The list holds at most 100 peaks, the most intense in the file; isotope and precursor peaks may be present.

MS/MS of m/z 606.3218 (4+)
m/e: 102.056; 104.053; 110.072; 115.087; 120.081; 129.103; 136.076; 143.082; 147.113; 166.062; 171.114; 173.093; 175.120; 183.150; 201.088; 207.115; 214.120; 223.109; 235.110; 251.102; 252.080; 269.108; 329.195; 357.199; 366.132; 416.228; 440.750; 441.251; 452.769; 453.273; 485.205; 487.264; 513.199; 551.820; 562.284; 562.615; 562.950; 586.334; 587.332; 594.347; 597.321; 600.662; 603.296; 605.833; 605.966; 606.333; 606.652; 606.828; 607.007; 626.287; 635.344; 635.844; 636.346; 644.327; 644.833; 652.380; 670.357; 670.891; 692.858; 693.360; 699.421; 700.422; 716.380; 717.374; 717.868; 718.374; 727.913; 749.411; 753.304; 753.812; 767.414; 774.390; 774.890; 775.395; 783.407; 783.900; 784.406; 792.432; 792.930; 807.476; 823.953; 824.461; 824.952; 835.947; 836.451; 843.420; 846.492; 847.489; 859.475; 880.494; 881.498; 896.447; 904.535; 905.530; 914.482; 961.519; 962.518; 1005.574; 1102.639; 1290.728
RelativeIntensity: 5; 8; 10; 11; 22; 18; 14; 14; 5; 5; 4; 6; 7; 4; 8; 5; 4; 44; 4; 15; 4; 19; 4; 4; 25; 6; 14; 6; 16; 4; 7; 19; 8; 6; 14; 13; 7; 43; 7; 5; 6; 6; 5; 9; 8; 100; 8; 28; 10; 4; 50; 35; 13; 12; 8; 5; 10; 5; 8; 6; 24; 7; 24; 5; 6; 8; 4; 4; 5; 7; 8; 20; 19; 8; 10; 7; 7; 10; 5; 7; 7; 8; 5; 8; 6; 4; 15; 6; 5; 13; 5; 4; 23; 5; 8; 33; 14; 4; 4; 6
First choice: AAAEAGSFAPMKPELAPLAESVHK
Est. probability: 98%
Modified residues: none; Error: +9.0 ppm; Bonds covered: 8 of 23; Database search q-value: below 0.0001; Protein match: Type III restriction enzyme, res subunit (DEACI_1511, A0A8S0W2P7); Residues: 702-725; Order not fixed by the main ion series: E4-F8, P10-K12, P13-A16, P17-L18, A19-H23
Fragment annotation:
102.06 Imm-E
104.05 Imm-M
110.07 Imm-H
115.09 a2
120.08 Imm-F
129.10 y1-H2O
143.08 b2
147.11 y1
214.12 b3
440.75 y8++
441.25 y8++ M+1
670.36 y6
823.95 y15++
824.46 y15++ M+1
859.48 y16++
880.49 y8
881.50 y8 M+1
1290.73 y12
Looks chimeric with: M(ox)RIEGIPTPYLDRLK (3+), giving b5 603.30, b6 716.38, y6 807.48, y7 904.54, b8 914.48, y8 1005.57, y9 1102.64

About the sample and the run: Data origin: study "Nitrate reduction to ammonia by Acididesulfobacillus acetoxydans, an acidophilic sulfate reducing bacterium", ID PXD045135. Organism of origin: Acididesulfobacillus acetoxydans. Experimental condition: strain: DSM 29876; material: cells; medium: anoxic basal medium with glycerol and yeast extract; time: mid-exponential phase; treatment: nitrate as electron acceptor (20 mM nitrate). The digestion used trypsin. Acquisition details: instrument Orbitrap Exploris 480, fragmentation HCD.